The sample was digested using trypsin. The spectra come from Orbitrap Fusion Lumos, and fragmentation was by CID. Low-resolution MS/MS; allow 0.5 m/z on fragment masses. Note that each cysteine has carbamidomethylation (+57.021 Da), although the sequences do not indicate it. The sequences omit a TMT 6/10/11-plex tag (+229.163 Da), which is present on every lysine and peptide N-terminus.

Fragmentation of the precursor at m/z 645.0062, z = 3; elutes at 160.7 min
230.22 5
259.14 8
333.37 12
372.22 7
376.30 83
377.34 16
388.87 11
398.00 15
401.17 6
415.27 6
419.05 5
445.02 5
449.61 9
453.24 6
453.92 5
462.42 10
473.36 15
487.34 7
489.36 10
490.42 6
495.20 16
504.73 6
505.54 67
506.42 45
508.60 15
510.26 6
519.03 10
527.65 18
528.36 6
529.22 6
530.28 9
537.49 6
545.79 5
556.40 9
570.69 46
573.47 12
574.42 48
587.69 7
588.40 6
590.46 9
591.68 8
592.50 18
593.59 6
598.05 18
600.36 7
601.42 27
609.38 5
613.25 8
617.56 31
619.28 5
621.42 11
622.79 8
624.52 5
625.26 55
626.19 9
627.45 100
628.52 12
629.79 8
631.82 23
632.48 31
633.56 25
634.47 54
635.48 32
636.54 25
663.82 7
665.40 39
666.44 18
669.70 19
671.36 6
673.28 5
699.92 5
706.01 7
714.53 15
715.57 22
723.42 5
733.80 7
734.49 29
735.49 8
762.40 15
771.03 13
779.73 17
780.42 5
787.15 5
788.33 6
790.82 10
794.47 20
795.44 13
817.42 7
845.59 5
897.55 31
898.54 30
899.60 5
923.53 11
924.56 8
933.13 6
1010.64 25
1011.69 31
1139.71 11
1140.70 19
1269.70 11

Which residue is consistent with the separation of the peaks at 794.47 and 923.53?
With a residue mass of 129.04, glutamate (E) matches the gap of 129.06.

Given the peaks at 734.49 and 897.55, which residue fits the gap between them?
The difference is 163.06, which corresponds to tyrosine (Y), residue mass 163.06.

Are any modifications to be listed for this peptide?
No reportable modification.

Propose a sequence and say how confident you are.
LYDLYIEECEK, 99%

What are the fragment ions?
mz,ion
333.37,y3(2+)
376.30,y1
377.34,y1 M+1
398.00,y4(2+)
449.61,b5(2+)
462.42,y5(2+)
487.34,y2-H2O
505.54,y2 or b6(2+)
519.03,y6(2+)
570.69,b7(2+)
600.36,y7(2+)
621.42,b3
665.40,y3
666.44,y3 M+1
714.53,y9(2+)
734.49,b4
735.49,b4 M+1
779.73,b10(2+)
794.47,y4
897.55,b5
923.53,y5
1010.64,b6
1139.71,b7

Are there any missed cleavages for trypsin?
Missed sites: 0.

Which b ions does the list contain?
b3, b4, b5, b6, b7 and b10.

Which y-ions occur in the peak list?
y1, y3, y4, y5, y6, y7 and y9.